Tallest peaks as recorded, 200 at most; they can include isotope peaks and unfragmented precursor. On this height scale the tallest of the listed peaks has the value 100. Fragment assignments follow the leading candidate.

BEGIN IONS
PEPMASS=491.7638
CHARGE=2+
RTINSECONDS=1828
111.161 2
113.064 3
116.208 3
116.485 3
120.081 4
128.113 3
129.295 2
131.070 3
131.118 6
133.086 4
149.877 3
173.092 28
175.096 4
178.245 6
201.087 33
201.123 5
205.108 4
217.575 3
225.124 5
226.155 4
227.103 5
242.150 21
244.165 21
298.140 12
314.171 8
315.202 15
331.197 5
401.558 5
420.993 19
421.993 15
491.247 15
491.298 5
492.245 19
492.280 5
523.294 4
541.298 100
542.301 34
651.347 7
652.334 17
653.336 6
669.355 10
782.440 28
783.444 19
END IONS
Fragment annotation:
173.09,a2+
201.09,b2+
226.16,y2-H2O+
227.10,int. PE
242.15,int. LQ
244.17,y2+
298.14,int. PEA
314.17,b3+
315.20,y3+
541.30,y5+
542.30,y5+ iso1
651.35,y6-H2O+
652.33,y6-NH3+
653.34,y6-NH3+ iso1
669.36,y6+
782.44,y7+
783.44,y7+ iso1
Plausible peptides:
#1 AELQPEAPK	99%
Calculated monoisotopic mass: 981.5131 Da | Error: -0.1 ppm | Share of listed intensity explained: 70% | Bonds covered: 5 of 8

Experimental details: This sample is of Streptococcus pneumoniae origin. Experimental condition: strain: CCUG 17113; material: intact cells (surface-shaved peptides); medium: Columbia agar with 5% horse blood; time: 18 h (stationary phase); extract: trypsin surface shaving; method: Orbitrap Fusion Lumos, DDA. Proteolysis was carried out with trypsin.